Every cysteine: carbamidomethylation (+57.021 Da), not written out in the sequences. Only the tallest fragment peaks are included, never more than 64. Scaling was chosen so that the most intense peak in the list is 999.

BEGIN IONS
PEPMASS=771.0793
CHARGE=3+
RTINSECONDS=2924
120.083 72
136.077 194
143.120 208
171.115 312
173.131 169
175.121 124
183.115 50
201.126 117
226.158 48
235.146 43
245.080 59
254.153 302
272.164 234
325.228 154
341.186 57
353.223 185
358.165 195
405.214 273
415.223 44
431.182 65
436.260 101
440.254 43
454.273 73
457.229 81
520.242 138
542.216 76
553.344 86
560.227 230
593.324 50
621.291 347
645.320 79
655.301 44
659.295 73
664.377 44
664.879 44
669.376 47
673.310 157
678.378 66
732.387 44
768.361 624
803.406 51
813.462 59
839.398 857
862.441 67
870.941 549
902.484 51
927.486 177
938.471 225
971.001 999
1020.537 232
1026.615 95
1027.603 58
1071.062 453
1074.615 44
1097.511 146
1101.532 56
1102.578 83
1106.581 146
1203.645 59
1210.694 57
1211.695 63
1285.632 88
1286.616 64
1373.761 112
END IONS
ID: [Acetyl]-GTAVSIRIVAPTGAACARRADR
Match confidence: 60%
Fragment matches: 175.121 y1

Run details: Species sampled: Homo sapiens. Fragmentation used: HCD.